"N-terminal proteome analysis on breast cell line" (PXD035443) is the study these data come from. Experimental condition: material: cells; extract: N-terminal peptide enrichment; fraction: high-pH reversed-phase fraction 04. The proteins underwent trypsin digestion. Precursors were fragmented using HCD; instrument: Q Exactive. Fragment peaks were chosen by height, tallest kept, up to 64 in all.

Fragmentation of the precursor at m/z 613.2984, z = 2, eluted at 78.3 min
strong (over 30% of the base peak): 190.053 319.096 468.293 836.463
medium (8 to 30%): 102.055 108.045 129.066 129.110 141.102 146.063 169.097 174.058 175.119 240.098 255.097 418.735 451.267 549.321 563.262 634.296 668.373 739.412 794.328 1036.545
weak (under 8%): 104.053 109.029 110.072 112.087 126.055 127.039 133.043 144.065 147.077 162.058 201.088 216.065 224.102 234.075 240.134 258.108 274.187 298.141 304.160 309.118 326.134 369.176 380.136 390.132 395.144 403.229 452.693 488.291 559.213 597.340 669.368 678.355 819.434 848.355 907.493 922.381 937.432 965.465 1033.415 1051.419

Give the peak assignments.
102.055 Imm-E; 104.053 Imm-M; 112.087 Imm-R-NH3; 141.102 internal AP-CO; 162.058 a1; 169.097 internal AP; 175.119 y1; 190.053 b1; 201.088 internal EA; 240.134 internal APA; 255.097 b2-CH4SO; 274.187 y2; 298.141 internal EAP; 319.096 b2; 326.134 b3-CH4SO; 369.176 internal EAPA; 390.132 b3; 418.735 y8(2+); 451.267 y4-NH3; 468.293 y4; 597.340 y5; 668.373 y6; 739.412 y7; 819.434 y8-NH3; 836.463 y8; 907.493 y9; 1036.545 y10

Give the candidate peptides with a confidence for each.
#1 [Acetyl]-M[Oxidation]EAPAAEPPVR, probability 99%

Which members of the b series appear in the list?
b1, b2 and b3.

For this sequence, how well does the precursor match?
Computed m/z 613.2977, giving +1.1 ppm error.

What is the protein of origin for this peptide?
Microtubule cross-linking factor 2 (MTCL2, O94964), residues 1 to 11.